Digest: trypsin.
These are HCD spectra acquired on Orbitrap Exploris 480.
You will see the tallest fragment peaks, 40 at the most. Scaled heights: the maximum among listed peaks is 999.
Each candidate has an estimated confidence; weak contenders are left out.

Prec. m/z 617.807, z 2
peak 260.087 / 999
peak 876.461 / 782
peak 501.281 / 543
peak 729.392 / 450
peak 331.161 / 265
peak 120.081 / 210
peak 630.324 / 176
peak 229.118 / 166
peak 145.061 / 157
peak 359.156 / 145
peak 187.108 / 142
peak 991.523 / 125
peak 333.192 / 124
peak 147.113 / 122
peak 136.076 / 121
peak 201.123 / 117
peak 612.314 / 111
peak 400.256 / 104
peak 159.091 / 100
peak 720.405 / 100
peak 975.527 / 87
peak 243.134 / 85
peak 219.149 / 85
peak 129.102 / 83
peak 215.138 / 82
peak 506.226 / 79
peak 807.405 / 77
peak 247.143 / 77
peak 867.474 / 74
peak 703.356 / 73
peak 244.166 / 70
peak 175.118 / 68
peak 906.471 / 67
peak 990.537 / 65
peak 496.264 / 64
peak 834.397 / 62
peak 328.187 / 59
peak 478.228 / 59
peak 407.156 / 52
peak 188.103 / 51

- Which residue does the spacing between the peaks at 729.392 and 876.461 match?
  The residue matching the gap of 147.069 is phenylalanine (F), residue mass 147.068.

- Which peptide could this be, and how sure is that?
    SGDVFVEPAWK [0.99]

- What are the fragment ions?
  120.081 imm F, 129.102 y1-18, 145.061 b2, 147.113 y1, 159.091 imm W, 201.123 int(VE-28), 219.149 int(VF-28), 229.118 int(VE), 247.143 int(VF), 260.087 b3, 331.161 a4, 333.192 y2, 359.156 b4, 478.228 a5, 501.281 y4, 506.226 b5, 612.314 y5-18, 630.324 y5, 729.392 y6, 876.461 y7, 975.527 y8

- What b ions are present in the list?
  b2, b3, b4 and b5.

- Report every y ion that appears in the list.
  y1, y2, y4, y5, y6, y7 and y8.

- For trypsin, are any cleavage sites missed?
  Zero.